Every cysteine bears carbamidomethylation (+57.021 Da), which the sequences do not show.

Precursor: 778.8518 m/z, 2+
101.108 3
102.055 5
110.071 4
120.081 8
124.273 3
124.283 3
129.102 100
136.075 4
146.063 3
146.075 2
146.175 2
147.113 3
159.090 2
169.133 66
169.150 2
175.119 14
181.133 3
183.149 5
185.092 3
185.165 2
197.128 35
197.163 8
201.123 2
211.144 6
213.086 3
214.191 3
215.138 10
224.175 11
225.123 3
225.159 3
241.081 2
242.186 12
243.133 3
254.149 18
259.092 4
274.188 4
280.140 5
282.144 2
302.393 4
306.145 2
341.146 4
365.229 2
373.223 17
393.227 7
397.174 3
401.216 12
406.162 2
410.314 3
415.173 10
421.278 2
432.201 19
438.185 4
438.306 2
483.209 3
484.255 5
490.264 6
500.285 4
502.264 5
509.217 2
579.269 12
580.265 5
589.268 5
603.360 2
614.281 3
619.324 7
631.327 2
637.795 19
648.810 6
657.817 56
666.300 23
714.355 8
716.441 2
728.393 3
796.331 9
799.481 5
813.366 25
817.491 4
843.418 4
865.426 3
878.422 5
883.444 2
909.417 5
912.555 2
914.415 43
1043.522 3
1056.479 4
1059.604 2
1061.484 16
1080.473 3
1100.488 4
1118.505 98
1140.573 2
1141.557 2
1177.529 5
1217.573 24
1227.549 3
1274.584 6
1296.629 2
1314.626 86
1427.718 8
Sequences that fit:
1. EIEEFLSEAACMK (90%)
Precursor error: -0.5 ppm
Share of listed intensity explained: 16%
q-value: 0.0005
Order not fixed by the main ion series: E1-I2, S7-E8, C11-M12
Ion assignments: 147.113 = y1+, 438.185 = y3+, 509.217 = y4+, 580.265 = y5+, 796.331 = y7+, 909.417 = y8+, 1056.479 = y9+, 243.133 = b2+, 129.102 = y1-H2O+, 225.123 = b2-H2O+, 483.209 = b4-H2O+, 102.055 = a1+, 215.138 = a2+, 101.108 = imm K, 120.081 = imm F
Likely interfering peptide: KLPVGFTFSFPCR/2 at m/z 778.41, with 175.119 = y1+, 242.186 = b2+, 432.201 = y3+, 438.306 = b4+, 579.269 = y4+, 666.300 = y5+, 813.366 = y6+, 914.415 = y7+, 1061.484 = y8+, 1118.505 = y9+, 1217.573 = y10+, 1314.626 = y11+, 1427.718 = y12+

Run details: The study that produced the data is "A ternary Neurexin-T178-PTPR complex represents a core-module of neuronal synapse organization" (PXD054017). Species in the dataset: Mus musculus and Rattus norvegicus. Proteolysis: trypsin. Fragmented using HCD.